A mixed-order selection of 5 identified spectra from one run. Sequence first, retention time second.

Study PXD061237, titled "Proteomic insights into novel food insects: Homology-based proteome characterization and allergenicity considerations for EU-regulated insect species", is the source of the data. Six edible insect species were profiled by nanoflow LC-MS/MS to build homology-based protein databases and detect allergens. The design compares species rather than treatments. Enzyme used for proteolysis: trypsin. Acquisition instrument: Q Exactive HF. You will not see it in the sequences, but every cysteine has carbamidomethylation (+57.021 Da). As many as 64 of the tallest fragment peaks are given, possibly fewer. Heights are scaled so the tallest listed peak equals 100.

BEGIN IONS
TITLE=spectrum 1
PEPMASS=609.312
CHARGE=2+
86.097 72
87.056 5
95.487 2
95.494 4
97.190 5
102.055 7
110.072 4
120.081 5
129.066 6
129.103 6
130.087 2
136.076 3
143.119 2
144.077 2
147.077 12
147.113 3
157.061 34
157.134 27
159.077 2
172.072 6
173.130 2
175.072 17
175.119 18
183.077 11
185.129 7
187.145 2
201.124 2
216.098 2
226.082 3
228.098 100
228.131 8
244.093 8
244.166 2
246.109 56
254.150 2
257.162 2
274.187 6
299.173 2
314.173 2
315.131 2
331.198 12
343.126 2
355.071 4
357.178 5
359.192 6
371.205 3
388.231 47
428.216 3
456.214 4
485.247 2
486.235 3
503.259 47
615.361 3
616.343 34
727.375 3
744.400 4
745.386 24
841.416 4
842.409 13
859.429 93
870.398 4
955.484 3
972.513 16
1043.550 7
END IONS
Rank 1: SSAINELN(deam)NVR, 99%
Peak identities: 175.12 (y1), 274.19 (y2), 388.23 (y3), 503.26 (y4), 616.34 (y5), 745.39 (y6), 859.43 (y7), 972.51 (y8), 1043.55 (y9), 175.07 (b2), 246.11 (b3), 359.19 (b4), 257.16 (y2-NH3), 371.21 (y3-NH3), 485.25 (y4-H2O), 486.24 (y4-NH3), 727.38 (y6-H2O), 841.42 (y7-H2O), 842.41 (y7-NH3), 955.48 (y8-NH3), 157.06 (b2-H2O), 228.10 (b3-H2O), 456.21 (b5-NH3), 147.08 (a2), 331.20 (a4), 157.13 (internal AI-CO), 159.08 (internal SA), 185.13 (internal AI), 216.10 (internal NE-CO), 226.08 (internal NE-H2O), 244.09 (internal NE), 299.17 (internal AIN), 357.18 (internal INE), 428.22 (internal AINE), 86.10 (Imm-L/I), 87.06 (Imm-N), 102.06 (Imm-E)
RT (min): 22.1

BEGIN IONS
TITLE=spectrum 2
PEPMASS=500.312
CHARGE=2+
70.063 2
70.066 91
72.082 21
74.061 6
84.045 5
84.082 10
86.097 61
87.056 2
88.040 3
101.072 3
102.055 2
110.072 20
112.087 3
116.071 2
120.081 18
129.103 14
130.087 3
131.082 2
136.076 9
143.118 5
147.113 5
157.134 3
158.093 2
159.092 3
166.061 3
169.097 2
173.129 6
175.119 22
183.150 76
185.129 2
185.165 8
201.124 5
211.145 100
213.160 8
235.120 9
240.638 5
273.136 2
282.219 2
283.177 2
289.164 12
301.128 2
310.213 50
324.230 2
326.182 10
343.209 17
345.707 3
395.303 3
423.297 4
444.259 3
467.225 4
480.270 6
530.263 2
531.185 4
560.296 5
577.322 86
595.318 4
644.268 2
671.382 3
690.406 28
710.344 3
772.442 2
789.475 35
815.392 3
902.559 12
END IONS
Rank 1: PLVLPHPAR, 99%
Peak identities: 175.12 (y1), 343.21 (y3), 480.27 (y4), 240.64 (y4(2+)), 577.32 (y5), 289.16 (y5(2+)), 690.41 (y6), 345.71 (y6(2+)), 789.48 (y7), 902.56 (y8), 211.15 (b2), 310.21 (b3), 423.30 (b4), 158.09 (y1-NH3), 326.18 (y3-NH3), 560.30 (y5-NH3), 772.44 (y7-NH3), 183.15 (a2), 282.22 (a3), 395.30 (a4), 169.10 (internal PA), 185.17 (internal LV-CO), 213.16 (internal LV), 235.12 (internal PH), 70.07 (Imm-P), 72.08 (Imm-V), 86.10 (Imm-L/I), 110.07 (Imm-H), 112.09 (Imm-R-NH3)
RT (min): 26.6

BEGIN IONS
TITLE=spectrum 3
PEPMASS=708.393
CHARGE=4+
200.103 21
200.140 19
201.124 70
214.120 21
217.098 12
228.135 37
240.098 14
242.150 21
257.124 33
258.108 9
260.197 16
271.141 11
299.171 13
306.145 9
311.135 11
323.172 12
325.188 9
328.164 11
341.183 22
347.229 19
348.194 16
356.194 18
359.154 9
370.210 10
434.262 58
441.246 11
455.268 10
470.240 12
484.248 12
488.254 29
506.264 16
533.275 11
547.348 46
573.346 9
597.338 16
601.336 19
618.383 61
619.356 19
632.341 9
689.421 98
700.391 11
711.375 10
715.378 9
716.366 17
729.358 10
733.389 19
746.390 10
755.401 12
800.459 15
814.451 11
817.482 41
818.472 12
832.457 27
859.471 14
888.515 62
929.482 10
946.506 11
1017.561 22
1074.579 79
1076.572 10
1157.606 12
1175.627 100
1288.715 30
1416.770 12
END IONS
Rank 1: SLFSALNVNIGGLQQLTGEAQAALSSIK, 99%
Peak identities: 260.20 (y2), 347.23 (y3), 434.26 (y4), 547.35 (y5), 618.38 (y6), 689.42 (y7), 817.48 (y8), 888.52 (y9), 1017.56 (y10), 1074.58 (y11), 1175.63 (y12), 1288.72 (y13), 1416.77 (y14), 201.12 (b2), 348.19 (b3), 506.26 (b5), 733.39 (b7), 832.46 (b8), 946.51 (b9), 800.46 (y8-NH3), 1157.61 (y12-H2O), 488.25 (b5-H2O), 601.34 (b6-H2O), 715.38 (b7-H2O), 716.37 (b7-NH3), 814.45 (b8-H2O), 929.48 (b9-NH3), 200.10 (internal AQ), 200.14 (internal LN-CO), 214.12 (internal NV), 228.14 (internal LN), 240.10 (internal GEA-H2O), 242.15 (internal LQ), 257.12 (internal QQ), 258.11 (internal GEA), 271.14 (internal AQA), 299.17 (internal ALN), 306.15 (internal FSA), 328.16 (internal NVN), 356.19 (internal GGLQ), 359.15 (internal TGEA), 370.21 (internal LQQ), 441.25 (internal LNVN)
RT (min): 69.1

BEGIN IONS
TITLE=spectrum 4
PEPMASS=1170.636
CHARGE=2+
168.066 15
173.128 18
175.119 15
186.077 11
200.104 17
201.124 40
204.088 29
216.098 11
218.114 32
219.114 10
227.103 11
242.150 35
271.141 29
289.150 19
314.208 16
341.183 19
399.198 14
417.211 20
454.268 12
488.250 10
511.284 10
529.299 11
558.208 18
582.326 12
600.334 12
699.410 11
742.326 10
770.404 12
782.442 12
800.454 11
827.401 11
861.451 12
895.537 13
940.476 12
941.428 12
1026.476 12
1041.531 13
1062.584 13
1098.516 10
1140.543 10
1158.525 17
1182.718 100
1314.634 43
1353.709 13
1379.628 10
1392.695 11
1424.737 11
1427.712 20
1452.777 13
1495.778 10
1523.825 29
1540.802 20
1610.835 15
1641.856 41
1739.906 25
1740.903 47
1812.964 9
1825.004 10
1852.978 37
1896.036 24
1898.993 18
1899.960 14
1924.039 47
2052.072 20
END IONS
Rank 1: SIIQSAVTLLRPEDSELAQAAQ, 99%
Peak identities: 218.11 (y2), 289.15 (y3), 417.21 (y4), 488.25 (y5), 1158.53 (y11), 1314.63 (y12), 1427.71 (y13), 1540.80 (y14), 1641.86 (y15), 1740.90 (y16), 1898.99 (y18), 201.12 (b2), 314.21 (b3), 529.30 (b5), 600.33 (b6), 699.41 (b7), 800.45 (b8), 1182.72 (b11), 1523.83 (b14), 1739.91 (b16), 1852.98 (b17), 1924.04 (b18), 2052.07 (b19), 200.10 (y2-H2O), 271.14 (y3-H2O), 399.20 (y4-H2O), 511.28 (b5-H2O), 582.33 (b6-H2O), 782.44 (b8-H2O), 895.54 (b9-H2O), 861.45 (b16-H2O(2+)), 173.13 (a2), 1825.00 (a17), 1896.04 (a18), 216.10 (internal QS), 227.10 (internal PE), 242.15 (internal IQ), 558.21 (internal PEDSE)
RT (min): 51.8

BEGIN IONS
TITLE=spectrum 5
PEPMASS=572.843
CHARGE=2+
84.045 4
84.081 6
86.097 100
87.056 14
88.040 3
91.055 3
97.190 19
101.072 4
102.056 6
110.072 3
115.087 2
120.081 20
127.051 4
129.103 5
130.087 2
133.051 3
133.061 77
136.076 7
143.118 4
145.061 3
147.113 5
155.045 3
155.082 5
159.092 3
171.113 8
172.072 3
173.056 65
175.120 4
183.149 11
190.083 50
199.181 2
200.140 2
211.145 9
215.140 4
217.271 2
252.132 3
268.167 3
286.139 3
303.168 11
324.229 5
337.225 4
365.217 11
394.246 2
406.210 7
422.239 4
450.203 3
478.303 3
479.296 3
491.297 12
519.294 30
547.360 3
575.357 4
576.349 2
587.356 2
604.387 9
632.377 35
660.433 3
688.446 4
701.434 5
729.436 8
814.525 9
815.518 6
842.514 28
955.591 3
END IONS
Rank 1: IPGPPGLPILGN, 99%
Peak identities: 133.06 (y1), 190.08 (y2), 303.17 (y3), 211.15 (b2), 268.17 (b3), 365.22 (b4), 519.29 (b6), 632.38 (b7), 729.44 (b8), 842.51 (b9), 955.59 (b10), 172.07 (y2-H2O), 173.06 (y2-NH3), 286.14 (y3-NH3), 183.15 (a2), 337.23 (a4), 491.30 (a6), 604.39 (a7), 701.43 (a8), 814.53 (a9), 143.12 (internal GL-CO), 155.08 (internal PG), 171.11 (internal GL), 252.13 (internal PGP), 324.23 (internal LPI), 406.21 (internal PGPPG), 478.30 (internal PGLPI), 575.36 (internal PPGLPI), 86.10 (Imm-L/I), 87.06 (Imm-N)
RT (min): 53.8